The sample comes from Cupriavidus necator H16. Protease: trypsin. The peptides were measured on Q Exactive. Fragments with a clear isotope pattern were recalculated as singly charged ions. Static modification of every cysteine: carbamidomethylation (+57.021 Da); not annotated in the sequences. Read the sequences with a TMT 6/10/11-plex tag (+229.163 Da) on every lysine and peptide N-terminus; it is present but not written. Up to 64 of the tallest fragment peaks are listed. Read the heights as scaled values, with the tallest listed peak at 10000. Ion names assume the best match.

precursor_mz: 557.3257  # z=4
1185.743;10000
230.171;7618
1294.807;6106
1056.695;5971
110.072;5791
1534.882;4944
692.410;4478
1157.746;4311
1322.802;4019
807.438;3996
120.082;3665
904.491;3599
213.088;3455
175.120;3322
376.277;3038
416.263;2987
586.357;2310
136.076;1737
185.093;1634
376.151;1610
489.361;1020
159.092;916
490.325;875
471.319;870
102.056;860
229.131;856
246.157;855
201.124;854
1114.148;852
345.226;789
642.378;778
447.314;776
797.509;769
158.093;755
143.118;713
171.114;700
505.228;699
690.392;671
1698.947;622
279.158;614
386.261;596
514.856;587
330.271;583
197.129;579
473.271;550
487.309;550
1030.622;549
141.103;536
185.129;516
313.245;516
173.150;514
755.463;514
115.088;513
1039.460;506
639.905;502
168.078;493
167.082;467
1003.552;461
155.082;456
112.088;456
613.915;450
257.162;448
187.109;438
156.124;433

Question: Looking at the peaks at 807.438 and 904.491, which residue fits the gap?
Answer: The two peaks differ by 97.053; this matches proline (P), residue mass 97.053.

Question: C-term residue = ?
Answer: The residue is arginine (R).

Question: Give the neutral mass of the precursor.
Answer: In daltons, 2225.274, from (m/z − 1.00728) × 4.

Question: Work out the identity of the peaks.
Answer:
ion	m/z
b6	1185.743
whole tag	230.171
a7	1294.807
b5	1056.695
imm. H	110.072
b9	1534.882
y6	692.410
a6	1157.746
b7	1322.802
y7	807.438
y8	904.491
internal PD	213.088
y1	175.120
y4	416.263
b3	586.357
imm. Y	136.076
internal PD-CO	185.093
internal PDY	376.151
imm. W	159.092
imm. E	102.056
y2-NH3	229.131
y2	246.157
y3	345.226
y1-NH3	158.093
internal GL-CO	143.118
internal GL	171.114
b2	473.271
internal KE	487.309
internal LA	185.129
imm. R-NH3	112.088

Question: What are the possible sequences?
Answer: WGLLKEHPDYLAVAR
Match confidence: 99%
Alternatives: none

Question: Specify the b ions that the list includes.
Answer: b2, b3, b5, b6, b7 and b9.

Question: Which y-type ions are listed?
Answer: y1, y2, y3, y4, y6, y7 and y8.

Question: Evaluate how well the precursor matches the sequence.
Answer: The theoretical m/z is 557.3254, which gives an error of +0.5 ppm.